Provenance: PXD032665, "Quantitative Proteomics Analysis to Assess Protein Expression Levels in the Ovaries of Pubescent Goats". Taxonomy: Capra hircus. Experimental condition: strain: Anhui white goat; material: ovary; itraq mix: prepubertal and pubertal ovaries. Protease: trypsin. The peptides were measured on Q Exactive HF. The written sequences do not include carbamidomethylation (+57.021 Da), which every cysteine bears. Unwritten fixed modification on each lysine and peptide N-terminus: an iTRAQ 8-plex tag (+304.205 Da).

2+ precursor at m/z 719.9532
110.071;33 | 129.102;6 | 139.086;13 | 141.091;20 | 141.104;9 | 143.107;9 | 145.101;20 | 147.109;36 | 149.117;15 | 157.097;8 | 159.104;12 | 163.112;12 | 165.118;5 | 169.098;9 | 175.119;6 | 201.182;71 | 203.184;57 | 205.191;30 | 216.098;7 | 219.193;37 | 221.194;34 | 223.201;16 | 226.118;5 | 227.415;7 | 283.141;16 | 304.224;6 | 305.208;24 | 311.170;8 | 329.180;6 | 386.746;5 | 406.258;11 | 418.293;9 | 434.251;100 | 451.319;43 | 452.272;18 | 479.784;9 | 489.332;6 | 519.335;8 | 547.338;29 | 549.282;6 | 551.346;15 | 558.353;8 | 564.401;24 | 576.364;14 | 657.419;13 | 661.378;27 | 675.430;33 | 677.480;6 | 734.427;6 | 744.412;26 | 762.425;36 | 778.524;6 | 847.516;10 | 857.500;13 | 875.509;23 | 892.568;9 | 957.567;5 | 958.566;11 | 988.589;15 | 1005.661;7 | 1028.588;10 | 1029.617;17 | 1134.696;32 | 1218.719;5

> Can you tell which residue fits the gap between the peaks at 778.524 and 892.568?
The gap equals 114.044 and corresponds to asparagine (N), which has a residue mass of 114.043.

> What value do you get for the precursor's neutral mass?
That works out to 1437.892 Da: (m/z − 1.00728) × 2.

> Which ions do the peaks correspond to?
  311.170 INT-H2O internal
  329.180 INT internal
  406.258 a1
  434.251 b1
  451.319 y1
  519.335 a2
  547.338 b2
  564.401 y2
  661.378 b3
  677.480 y3
  734.427 a4
  744.412 b4-H2O
  762.425 b4
  778.524 y4
  847.516 a5
  857.500 b5-H2O
  875.509 b5
  892.568 y5
  988.589 b6
  1005.661 y6

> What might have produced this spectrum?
{"EINTILK": "99%"}

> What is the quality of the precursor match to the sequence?
m/z (calc) = 719.9581; error = -6.8 ppm.

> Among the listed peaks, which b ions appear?
b1, b2, b3, b4, b5 and b6.

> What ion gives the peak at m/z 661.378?
At m/z 661.378: b3, corresponding to the first 3 residues (EIN), charge 1+.

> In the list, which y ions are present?
y1, y2, y3, y4, y5 and y6.